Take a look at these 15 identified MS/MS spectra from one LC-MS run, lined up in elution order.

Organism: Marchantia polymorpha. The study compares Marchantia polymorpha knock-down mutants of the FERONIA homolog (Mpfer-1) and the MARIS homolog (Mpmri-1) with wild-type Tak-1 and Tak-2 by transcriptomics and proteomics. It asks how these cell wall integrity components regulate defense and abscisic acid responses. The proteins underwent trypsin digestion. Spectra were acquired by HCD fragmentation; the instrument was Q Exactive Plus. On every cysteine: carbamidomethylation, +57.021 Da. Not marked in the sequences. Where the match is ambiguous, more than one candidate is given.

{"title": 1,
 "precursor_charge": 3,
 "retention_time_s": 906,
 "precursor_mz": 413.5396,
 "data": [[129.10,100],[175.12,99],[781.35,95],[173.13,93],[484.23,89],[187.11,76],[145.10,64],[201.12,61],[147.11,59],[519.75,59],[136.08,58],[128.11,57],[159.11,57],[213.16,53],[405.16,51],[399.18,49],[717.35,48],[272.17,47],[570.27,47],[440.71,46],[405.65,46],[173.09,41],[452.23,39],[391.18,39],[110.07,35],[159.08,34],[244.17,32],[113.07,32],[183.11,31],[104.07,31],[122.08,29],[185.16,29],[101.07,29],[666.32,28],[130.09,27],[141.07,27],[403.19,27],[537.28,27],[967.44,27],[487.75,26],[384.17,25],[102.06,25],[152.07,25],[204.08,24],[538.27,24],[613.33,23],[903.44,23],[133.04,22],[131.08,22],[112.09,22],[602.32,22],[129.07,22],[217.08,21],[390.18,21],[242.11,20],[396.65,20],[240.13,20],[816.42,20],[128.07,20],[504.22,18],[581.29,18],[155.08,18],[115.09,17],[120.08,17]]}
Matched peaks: Imm-E = 102.06; Imm-R-NH3 = 112.09; a2 = 173.13; y1 = 175.12; b2-H2O = 183.11; b2 = 201.12; a3 = 244.17; y6++ = 391.18; y7++ = 440.71; y8-CH4SO++ = 452.23; y8++ = 484.23; y9-CH4SO++ = 487.75; y9++ = 519.75; y4 = 537.28; y10-CH4SO++ = 538.27; y10++ = 570.27; y5 = 666.32; y6-CH4SO = 717.35; y6 = 781.35; y7-CH4SO = 816.42; y8 = 967.44
Candidate: VTASVDESM(+15.99)KR (prob. 99%)
Mods: oxidation on M9

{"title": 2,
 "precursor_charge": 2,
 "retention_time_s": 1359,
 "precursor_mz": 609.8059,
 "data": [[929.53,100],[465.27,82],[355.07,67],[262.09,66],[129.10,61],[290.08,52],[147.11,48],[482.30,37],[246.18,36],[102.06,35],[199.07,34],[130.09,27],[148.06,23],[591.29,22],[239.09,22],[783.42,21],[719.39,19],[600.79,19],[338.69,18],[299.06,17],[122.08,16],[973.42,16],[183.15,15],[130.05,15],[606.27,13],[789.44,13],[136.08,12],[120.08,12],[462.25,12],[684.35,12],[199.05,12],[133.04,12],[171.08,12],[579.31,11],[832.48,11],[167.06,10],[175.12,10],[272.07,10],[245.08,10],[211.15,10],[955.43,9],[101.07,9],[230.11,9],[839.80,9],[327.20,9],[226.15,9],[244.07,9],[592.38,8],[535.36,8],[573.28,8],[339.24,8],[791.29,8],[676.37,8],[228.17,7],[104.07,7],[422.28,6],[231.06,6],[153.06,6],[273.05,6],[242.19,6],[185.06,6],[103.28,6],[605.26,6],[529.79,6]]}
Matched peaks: Imm-E = 102.06; y1-H2O = 129.10; y1-NH3 = 130.09; a1 = 133.04; y1 = 147.11; internal PL-CO = 183.15; internal PL = 211.15; y2-H2O = 228.17; internal LK = 242.19; y2 = 246.18; a2 = 262.09; b2-H2O = 272.07; b2 = 290.08; internal PLK = 339.24; y4 = 462.25; y8++ = 465.27; y9++ = 529.79; y5-H2O = 573.28; precursor-H2O++ = 600.79; internal PLKESE = 684.35; y6 = 719.39; y7 = 832.48; y8 = 929.53; b8-H2O = 955.43; b8 = 973.42
Candidate: CEPLKESEVK (prob. 99%)
Mods: only the fixed ones

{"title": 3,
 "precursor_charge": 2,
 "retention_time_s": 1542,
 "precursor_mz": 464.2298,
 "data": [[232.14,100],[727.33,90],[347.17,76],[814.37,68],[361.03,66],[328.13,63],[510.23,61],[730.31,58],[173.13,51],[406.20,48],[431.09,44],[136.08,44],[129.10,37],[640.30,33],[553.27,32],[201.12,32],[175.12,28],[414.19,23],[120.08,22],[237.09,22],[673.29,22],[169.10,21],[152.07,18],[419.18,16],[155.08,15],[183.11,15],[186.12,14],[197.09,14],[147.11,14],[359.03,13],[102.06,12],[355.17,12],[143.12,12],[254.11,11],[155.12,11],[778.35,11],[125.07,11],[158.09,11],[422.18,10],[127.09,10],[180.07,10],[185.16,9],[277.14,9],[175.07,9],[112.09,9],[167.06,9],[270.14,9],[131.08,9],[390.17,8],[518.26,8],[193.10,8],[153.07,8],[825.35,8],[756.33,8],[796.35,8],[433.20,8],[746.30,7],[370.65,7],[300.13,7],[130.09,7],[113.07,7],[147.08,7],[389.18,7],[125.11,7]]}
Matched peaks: Imm-R-NH3 = 112.09; Imm-F = 120.08; y1-NH3 = 158.09; a2 = 173.13; y1 = 175.12; b2-H2O = 183.11; b2 = 201.12; b3-H2O = 270.14; y5++ = 277.14; y7-H2O++ = 355.17; y4-NH3 = 389.18; y4 = 406.20; y5 = 553.27; y6 = 640.30; y7 = 727.33; y8-H2O = 796.35; y8 = 814.37
Candidate: LSSSFGSSR (prob. 99%)
Mods: none

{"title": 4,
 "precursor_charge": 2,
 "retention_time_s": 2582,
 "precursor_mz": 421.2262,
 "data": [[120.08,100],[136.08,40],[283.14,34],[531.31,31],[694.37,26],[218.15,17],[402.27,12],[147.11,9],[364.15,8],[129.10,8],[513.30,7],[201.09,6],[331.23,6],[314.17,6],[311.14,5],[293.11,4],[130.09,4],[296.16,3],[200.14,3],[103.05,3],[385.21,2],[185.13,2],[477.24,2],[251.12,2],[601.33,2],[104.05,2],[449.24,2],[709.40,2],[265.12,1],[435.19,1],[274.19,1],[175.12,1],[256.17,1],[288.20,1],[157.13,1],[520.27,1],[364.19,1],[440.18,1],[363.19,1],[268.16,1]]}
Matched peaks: Imm-F = 120.08; y1-H2O = 129.10; y1-NH3 = 130.09; Imm-Y = 136.08; y1 = 147.11; internal AL-CO = 157.13; internal AL = 185.13; y2-H2O = 200.14; internal EA = 201.09; y2 = 218.15; internal ALA = 256.17; internal YE-CO = 265.12; a2 = 283.14; internal YE = 293.11; internal EAL-H2O = 296.16; b2 = 311.14; internal EAL = 314.17; y3 = 331.23; internal YEA = 364.15; internal EALA = 385.21; y4 = 402.27; b3 = 440.18; internal YEAL = 477.24; y5-H2O = 513.30; y5 = 531.31; y6 = 694.37
Candidate: FYEALAK (prob. 99%)
Mods: none

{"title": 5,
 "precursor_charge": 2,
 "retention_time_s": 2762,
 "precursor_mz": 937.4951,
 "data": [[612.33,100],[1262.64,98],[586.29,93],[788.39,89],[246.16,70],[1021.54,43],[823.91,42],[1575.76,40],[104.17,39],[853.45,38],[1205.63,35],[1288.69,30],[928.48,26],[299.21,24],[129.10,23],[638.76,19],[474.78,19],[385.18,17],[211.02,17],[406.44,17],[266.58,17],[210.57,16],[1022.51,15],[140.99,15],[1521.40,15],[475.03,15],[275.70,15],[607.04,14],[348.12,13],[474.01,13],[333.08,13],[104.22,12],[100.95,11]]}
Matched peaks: y2 = 246.16; b3 = 299.21; y6 = 586.29; b6 = 612.33; y17++ = 788.39; y18++ = 823.91; b9 = 853.45; precursor-H2O++ = 928.48; b11 = 1021.54; y13 = 1205.63; y14 = 1262.64; b14 = 1288.69; y17 = 1575.76
Candidate: KVAPTDGPSPAPAVPGADAR (prob. 90%)
Mods: none

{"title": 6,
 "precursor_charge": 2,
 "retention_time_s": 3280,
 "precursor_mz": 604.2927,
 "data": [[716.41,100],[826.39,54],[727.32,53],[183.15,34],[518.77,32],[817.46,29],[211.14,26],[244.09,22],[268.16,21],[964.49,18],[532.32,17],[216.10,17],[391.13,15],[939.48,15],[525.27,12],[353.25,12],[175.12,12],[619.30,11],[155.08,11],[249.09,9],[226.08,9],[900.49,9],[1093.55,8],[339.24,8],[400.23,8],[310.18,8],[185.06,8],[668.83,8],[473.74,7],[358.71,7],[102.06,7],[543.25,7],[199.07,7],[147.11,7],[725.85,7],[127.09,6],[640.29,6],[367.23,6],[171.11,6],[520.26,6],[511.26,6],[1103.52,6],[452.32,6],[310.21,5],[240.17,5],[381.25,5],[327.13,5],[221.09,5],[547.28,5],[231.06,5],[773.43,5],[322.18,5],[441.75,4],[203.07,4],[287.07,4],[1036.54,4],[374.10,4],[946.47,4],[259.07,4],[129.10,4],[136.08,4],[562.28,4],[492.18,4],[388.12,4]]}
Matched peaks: Imm-E = 102.06; y1 = 175.12; a2 = 216.10; b2-H2O = 226.08; b2 = 244.09; y2 = 322.18; b3-CH4SO = 327.13; y6++ = 358.71; b3-NH3 = 374.10; b3 = 391.13; y7-H2O++ = 400.23; y8-H2O++ = 473.74; b4 = 492.18; y4 = 532.32; y6 = 716.41; y7 = 817.46; y8-CH4SO = 900.49; y8-H2O = 946.47; y8 = 964.49
Candidate: NEM(+15.99)TPSPLFR (prob. 99%)
Mods: oxidation on M3
Probably co-isolated: LGPLVSDSQYK/2 at m/z 603.82, with y1 = 147.11; b2 = 171.11; b3 = 268.16; y2 = 310.18; b4 = 381.25; y4 = 525.27; y5 = 640.29; y6 = 727.32; y7 = 826.39; y8 = 939.48; y10 = 1093.55

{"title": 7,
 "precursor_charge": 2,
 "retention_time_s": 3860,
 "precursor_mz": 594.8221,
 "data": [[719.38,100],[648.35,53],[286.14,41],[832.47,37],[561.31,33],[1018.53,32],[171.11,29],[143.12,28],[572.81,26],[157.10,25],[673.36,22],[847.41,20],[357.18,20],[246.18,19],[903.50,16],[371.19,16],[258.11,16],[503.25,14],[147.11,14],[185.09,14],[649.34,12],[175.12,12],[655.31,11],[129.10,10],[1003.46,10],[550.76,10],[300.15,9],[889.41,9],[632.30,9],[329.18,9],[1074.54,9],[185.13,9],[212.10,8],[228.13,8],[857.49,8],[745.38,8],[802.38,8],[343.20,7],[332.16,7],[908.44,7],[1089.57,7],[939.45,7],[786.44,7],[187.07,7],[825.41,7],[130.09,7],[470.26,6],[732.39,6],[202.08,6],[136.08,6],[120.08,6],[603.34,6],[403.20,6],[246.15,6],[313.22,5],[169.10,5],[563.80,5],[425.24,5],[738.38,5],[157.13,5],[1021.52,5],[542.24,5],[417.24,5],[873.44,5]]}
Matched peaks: Imm-F = 120.08; a2 = 143.12; internal SP-CO = 157.10; internal AL-CO = 157.13; internal PA = 169.10; b2 = 171.11; y1 = 175.12; internal SP = 185.09; internal AL = 185.13; internal AD = 187.07; internal ADA = 258.11; b3 = 286.14; internal DAL = 300.15; a4 = 329.18; internal ALAS = 343.20; b4 = 357.18; internal ADAL = 371.19; b5 = 470.26; y5 = 561.31; y6 = 648.35; y7 = 719.38; y8 = 832.47; y9 = 903.50; y10 = 1018.53; y11 = 1089.57
Candidate: VADALASPAAFR (prob. 99%)
Mods: none

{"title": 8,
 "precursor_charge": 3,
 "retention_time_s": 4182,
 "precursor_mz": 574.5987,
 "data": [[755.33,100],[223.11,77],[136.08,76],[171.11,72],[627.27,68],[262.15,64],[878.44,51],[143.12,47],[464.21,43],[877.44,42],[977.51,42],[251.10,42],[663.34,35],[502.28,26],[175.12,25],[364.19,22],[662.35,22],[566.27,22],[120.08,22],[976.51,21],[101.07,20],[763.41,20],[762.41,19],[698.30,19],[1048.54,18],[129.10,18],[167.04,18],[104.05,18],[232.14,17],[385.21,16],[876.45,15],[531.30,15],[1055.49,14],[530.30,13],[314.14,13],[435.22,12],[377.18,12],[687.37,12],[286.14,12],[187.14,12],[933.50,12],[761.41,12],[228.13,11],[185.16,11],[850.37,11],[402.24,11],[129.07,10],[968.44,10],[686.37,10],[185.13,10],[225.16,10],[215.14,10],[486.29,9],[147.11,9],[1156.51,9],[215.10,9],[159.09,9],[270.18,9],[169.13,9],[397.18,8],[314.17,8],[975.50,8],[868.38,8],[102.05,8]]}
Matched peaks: internal GA-CO = 101.07; Imm-M = 104.05; internal GA = 129.07; Imm-Y = 136.08; y1 = 175.12; internal LA = 185.13; a2 = 223.11; internal VGA = 228.13; b2 = 251.10; y2 = 262.15; y5++ = 314.14; b3 = 364.19; y3 = 377.18; b4 = 435.22; y4 = 464.21; y5 = 627.27; y6 = 698.30; y7 = 755.33; b9-H2O = 850.37; b9 = 868.38; y10 = 968.44
Candidate: SYLAMTSGGVGAYSDSR (prob. 99%)
Mods: none

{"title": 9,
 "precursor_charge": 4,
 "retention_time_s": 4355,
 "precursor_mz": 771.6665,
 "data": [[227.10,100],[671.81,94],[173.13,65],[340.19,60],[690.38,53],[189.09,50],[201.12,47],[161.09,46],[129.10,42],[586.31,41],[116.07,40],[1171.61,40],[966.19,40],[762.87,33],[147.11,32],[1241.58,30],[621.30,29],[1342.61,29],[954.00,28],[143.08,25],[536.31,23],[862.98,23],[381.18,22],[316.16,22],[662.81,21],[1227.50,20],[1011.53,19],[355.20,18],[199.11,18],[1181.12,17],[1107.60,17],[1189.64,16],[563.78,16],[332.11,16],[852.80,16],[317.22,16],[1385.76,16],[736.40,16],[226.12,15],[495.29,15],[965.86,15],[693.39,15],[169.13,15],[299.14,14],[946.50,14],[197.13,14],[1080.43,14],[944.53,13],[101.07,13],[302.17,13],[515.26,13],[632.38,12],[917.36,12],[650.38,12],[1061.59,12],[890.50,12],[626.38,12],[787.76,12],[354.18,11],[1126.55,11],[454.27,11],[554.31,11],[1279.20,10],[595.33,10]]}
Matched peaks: Imm-Q = 101.07; y1-H2O = 129.10; y1 = 147.11; a2 = 161.09; b2 = 189.09; internal PEI = 340.19; internal QPQ = 354.18; internal PEK = 355.20; y3 = 381.18; internal VPEK = 454.27; internal PEIPV = 536.31; y10-CH4SO++ = 554.31; y10++ = 586.31; y6-CH4SO = 626.38; internal PVPEKV = 650.38; y6 = 690.38; y23+++ = 852.80; y24+++ = 890.50; y8 = 946.50; y17++ = 954.00; y26+++ = 965.86; y26+++ M+1 = 966.19; y10 = 1171.61
Candidate: STPEIPVPEKVPAKDPVQPQQQPLVSM(+15.99)K (prob. 90%)
Mods: oxidation on M27

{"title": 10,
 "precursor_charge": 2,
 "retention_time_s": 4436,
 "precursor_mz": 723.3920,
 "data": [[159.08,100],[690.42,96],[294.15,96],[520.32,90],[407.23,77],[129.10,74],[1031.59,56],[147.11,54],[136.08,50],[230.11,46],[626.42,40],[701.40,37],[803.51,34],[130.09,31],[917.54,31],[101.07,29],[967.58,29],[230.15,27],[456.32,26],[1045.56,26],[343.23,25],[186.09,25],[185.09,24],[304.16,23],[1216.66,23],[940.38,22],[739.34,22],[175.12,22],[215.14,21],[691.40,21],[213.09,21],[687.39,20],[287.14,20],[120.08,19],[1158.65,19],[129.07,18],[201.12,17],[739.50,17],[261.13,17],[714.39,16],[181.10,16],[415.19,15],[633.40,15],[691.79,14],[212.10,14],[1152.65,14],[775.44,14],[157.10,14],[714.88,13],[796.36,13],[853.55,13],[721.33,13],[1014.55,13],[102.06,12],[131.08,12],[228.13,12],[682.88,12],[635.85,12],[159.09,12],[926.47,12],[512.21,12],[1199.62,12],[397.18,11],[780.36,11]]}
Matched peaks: Imm-Q = 101.07; internal GA = 129.07; y1-H2O = 129.10; y1-NH3 = 130.09; a2 = 131.08; y1 = 147.11; b2 = 159.08; internal GQ = 186.09; b3-H2O = 212.10; internal NL = 228.13; b3 = 230.11; y2-CH4SO = 230.15; internal LM(+15.99) = 261.13; b4 = 287.14; y2 = 294.15; y3-CH4SO = 343.23; b5-H2O = 397.18; y3 = 407.23; b5 = 415.19; y4-CH4SO = 456.32; b6-NH3 = 512.21; y4 = 520.32; y6-CH4SO = 626.42; y5 = 633.40; y12-NH3++ = 635.85; y6 = 690.42; precursor-H2O++ = 714.39; precursor-NH3++ = 714.88; b8-NH3 = 739.34; y7-CH4SO = 739.50; b9-NH3 = 796.36; y7 = 803.51; y8-CH4SO = 853.55; y8 = 917.54; b10 = 926.47; y9-NH3 = 1014.55; y9 = 1031.59; y11 = 1216.66
Candidate: TGAGQNNLGILLM(+15.99)K (prob. 99%)
Mods: oxidation on M13

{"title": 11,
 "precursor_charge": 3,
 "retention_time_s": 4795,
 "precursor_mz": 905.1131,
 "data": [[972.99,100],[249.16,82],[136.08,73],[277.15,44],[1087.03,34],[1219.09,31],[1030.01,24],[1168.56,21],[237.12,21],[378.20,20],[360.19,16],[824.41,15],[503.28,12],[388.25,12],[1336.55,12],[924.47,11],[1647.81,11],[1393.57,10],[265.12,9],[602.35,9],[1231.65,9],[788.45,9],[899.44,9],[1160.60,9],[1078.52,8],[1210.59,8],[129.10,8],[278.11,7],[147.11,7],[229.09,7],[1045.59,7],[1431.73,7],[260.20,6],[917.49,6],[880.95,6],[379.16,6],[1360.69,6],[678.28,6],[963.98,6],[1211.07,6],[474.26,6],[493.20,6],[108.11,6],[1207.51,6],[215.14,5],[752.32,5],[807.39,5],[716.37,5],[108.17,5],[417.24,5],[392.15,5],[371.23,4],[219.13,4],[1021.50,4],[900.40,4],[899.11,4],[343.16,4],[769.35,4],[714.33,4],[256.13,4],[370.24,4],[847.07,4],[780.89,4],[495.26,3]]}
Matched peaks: y1-H2O = 129.10; Imm-Y = 136.08; y1 = 147.11; internal LT = 215.14; internal NN = 229.09; internal TY-CO = 237.12; a2 = 249.16; y2 = 260.20; internal TY = 265.12; b2 = 277.15; internal YN = 278.11; internal VDQ = 343.16; b3-H2O = 360.19; y3-H2O = 370.24; y3-NH3 = 371.23; b3 = 378.20; internal TYN = 379.16; y3 = 388.25; internal YNN = 392.15; internal TYNN = 493.20; y4 = 503.28; y5 = 602.35; y13++ = 716.37; b6-NH3 = 752.32; b6 = 769.35; y14++ = 780.89; y7 = 788.45; y15++ = 824.41; y16++ = 880.95; precursor-H2O+++ = 899.11; precursor-NH3+++ = 899.44; y8 = 917.49; y17++ = 924.47; y18-H2O++ = 963.98; y18++ = 972.99; y19-NH3++ = 1021.50; y19++ = 1030.01; y9 = 1045.59; y20-NH3++ = 1078.52; y20++ = 1087.03; y10 = 1160.60; y21++ = 1168.56; y22-NH3++ = 1210.59; y22++ = 1219.09; y11 = 1231.65; y12 = 1360.69; y13 = 1431.73; y15 = 1647.81
Candidate: YLTYNNPSLSEAEADKESVVDQLK (prob. 99%)
Mods: none

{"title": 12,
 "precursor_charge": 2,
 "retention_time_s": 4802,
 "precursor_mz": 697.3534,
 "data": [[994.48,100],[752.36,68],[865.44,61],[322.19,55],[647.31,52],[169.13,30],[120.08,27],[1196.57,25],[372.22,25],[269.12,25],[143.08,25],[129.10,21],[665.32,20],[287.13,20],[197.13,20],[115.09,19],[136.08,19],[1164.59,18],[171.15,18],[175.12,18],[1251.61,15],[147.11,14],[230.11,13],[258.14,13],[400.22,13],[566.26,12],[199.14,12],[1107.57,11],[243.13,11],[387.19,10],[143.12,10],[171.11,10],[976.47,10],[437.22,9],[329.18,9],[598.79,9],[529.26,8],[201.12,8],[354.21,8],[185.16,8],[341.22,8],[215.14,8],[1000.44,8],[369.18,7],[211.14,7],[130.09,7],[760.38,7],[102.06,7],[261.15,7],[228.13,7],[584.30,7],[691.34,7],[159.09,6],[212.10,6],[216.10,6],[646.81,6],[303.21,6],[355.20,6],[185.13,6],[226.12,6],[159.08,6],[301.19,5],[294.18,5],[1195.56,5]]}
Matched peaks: Imm-E = 102.06; a2 = 115.09; Imm-F = 120.08; b2 = 143.08; internal GI-CO = 143.12; internal AS = 159.08; internal GI = 171.11; y1 = 175.12; internal LS = 201.12; b3-H2O = 212.10; internal IE-CO = 215.14; internal ASG = 216.10; b3 = 230.11; internal IE = 243.13; internal SGI = 258.14; b4-H2O = 269.12; b4 = 287.13; y2 = 322.19; internal ASGI = 329.18; a5 = 372.22; internal SGIE = 387.19; b5 = 400.22; y3 = 437.22; b6 = 529.26; y4 = 566.26; y5-H2O = 647.31; y5 = 665.32; y6 = 752.36; y7 = 865.44; y8-H2O = 976.47; y8 = 994.48; y9 = 1107.57; y10 = 1164.59; y11 = 1251.61
Candidate: AASGIELSVEDFR (prob. 99%)
Mods: none

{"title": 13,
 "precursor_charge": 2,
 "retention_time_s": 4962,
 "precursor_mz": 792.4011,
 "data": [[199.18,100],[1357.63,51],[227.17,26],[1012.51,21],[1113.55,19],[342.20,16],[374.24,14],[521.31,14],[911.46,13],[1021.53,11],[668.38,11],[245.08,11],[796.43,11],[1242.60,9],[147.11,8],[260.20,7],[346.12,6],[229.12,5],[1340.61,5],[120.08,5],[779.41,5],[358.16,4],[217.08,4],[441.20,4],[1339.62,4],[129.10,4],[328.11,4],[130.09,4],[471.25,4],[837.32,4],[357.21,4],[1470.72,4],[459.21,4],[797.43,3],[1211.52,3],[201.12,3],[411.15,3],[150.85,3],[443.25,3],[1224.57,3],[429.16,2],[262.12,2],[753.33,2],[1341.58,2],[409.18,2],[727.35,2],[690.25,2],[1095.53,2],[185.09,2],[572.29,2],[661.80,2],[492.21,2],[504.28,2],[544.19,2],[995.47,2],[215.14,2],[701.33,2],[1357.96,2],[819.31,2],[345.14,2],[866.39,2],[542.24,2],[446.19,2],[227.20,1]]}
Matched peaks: Imm-F = 120.08; y1-H2O = 129.10; y1-NH3 = 130.09; y1 = 147.11; a2 = 199.18; internal ID-CO = 201.12; internal TD = 217.08; b2 = 227.17; internal ID = 229.12; internal DE = 245.08; y2 = 260.20; internal FN = 262.12; internal DET-H2O = 328.11; b3 = 342.20; internal TDQ = 345.14; internal DET = 346.12; y3-NH3 = 357.21; internal IDE = 358.16; y3 = 374.24; internal FFN = 409.18; a4 = 443.25; internal TTDQ = 446.19; internal IDET = 459.21; b4 = 471.25; internal TDQF = 492.21; y4-NH3 = 504.28; y4 = 521.31; b5 = 572.29; y5 = 668.38; y12-NH3++ = 727.35; y6-NH3 = 779.41; y6 = 796.43; y7 = 911.46; y8-NH3 = 995.47; y8 = 1012.51; y9 = 1113.55; y10 = 1242.60; y11-H2O = 1339.62; y11-NH3 = 1340.61; y11 = 1357.63; y12 = 1470.72
Candidate: IIDETTDQFFNLK (prob. 99%)
Mods: none

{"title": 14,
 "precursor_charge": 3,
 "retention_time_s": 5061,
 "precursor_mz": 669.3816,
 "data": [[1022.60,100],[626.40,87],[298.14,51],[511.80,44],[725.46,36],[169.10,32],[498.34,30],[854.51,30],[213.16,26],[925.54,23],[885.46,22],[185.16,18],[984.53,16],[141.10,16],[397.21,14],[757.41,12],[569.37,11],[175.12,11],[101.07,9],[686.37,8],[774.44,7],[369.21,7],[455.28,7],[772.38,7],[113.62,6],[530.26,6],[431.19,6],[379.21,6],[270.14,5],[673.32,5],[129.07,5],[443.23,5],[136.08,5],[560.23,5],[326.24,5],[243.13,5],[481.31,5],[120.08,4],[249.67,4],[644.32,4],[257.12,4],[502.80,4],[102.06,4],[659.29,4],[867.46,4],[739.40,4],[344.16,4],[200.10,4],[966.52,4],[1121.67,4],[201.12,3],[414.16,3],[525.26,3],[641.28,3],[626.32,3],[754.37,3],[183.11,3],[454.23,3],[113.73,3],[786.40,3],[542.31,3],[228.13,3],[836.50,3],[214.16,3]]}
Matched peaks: Imm-Q = 101.07; Imm-E = 102.06; internal GA = 129.07; internal PA-CO = 141.10; internal PA = 169.10; y1 = 175.12; a2 = 185.16; internal AQ = 200.10; b2 = 213.16; internal QV = 228.13; internal IE = 243.13; y4++ = 249.67; internal GAQ = 257.12; internal PAE = 298.14; b3 = 326.24; internal SGAQ = 344.16; internal VPAE = 397.21; internal PAEVG = 454.23; b4 = 455.28; y4-NH3 = 481.31; y4 = 498.34; y10-H2O++ = 502.80; y10++ = 511.80; internal PAEVGA = 525.26; b5 = 542.31; y5 = 569.37; y6 = 626.40; b7 = 686.37; y7 = 725.46; b8-H2O = 739.40; b8 = 757.41; y8-H2O = 836.50; y8 = 854.51; b9-H2O = 867.46; b9 = 885.46; y9 = 925.54; b10-H2O = 966.52; b10 = 984.53; y10 = 1022.60; y11 = 1121.67
Candidate: VLIESSGAQVPAEVGAPLLR (prob. 99%)
Mods: none

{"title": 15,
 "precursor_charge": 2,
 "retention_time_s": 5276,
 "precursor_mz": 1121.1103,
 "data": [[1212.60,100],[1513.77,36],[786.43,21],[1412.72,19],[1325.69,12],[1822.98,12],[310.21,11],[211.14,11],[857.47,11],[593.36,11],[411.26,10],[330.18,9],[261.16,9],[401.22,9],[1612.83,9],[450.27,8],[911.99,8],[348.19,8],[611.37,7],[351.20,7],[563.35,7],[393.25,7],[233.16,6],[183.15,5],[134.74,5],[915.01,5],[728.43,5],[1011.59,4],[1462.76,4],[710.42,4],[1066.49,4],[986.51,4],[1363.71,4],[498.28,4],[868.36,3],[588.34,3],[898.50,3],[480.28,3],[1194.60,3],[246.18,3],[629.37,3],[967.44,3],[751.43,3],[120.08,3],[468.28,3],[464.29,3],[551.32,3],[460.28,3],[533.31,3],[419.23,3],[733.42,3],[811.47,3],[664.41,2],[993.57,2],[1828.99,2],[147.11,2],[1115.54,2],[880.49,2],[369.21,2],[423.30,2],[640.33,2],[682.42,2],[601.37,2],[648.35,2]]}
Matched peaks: Imm-F = 120.08; y1 = 147.11; internal PL-CO = 183.15; internal PL = 211.14; a2 = 233.16; y2 = 246.18; b2 = 261.16; internal PLV = 310.21; b3-H2O = 330.18; b3 = 348.19; internal SAPL = 369.21; b4-H2O = 401.22; internal PLVT = 411.26; b4 = 419.23; y4 = 460.28; y6 = 588.34; a6 = 601.37; b6 = 629.37; b7-H2O = 710.42; b7 = 728.43; y8 = 786.43; b8-H2O = 811.47; y9 = 857.47; b9-H2O = 898.50; y18++ = 911.99; y10 = 986.51; b10-H2O = 1011.59; y12-H2O = 1194.60; y12 = 1212.60; y13 = 1325.69; y14 = 1412.72; y15 = 1513.77; y16 = 1612.83; y18 = 1822.98
Candidate: LFSAPLVTSLPEEAPTGADVVK (prob. 90%)
Mods: none